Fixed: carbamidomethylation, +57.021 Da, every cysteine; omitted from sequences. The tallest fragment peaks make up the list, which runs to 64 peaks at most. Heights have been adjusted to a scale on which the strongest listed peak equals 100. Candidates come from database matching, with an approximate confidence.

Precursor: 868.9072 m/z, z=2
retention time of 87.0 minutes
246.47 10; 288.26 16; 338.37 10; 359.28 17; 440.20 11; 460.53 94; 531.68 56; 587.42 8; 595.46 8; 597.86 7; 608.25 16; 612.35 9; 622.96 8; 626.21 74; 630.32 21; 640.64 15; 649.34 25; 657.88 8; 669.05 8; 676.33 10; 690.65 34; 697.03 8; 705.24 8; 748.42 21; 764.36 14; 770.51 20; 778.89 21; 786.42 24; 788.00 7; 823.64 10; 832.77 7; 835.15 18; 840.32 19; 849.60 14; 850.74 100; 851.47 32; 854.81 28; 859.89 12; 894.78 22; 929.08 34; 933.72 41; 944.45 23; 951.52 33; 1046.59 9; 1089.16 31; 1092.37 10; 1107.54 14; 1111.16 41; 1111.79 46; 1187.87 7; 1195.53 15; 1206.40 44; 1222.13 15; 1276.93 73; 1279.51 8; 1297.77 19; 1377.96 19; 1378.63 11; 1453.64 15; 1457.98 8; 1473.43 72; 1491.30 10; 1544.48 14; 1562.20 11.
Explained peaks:
| m/z | ion |
|---|---|
| 246.47 | y2 |
| 359.28 | y3 |
| 460.53 | y4 |
| 531.68 | y5 |
| 630.32 | y6 |
| 894.78 | y8 |
| 951.52 | y9 |
| 1111.79 | y10 |
| 1297.77 | y11 |
| 649.34 | y11^2 |
| 440.20 | b5 |
| 626.21 | b6 |
| 786.42 | b7 |
| 944.45 | b9 |
| 1107.54 | b10 |
| 1206.40 | b11 |
| 1378.63 | b13 |
| 1279.51 | y11-H2O |
| 640.64 | y11-H2O^2 |
| 608.25 | b6-H2O |
| 859.89 | precursor-H2O^2 |
Leading candidate: LN(-17.03)GGDWCGTYVATIAR (prob. 70%)
Observed mass: 1735.800 Da

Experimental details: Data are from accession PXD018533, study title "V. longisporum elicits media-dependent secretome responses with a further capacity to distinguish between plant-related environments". The sample is from Verticillium longisporum. Conditions of this sample: strain: Vl43; material: culture supernatant (exoproteome); medium: simulated xylem medium; time: 4 days in test medium after 4 days pre-culture. The protease here was trypsin. How were the spectra acquired? On LTQ Orbitrap Velos, using CID. Fragments were measured at unit resolution, so match them within 0.5 m/z.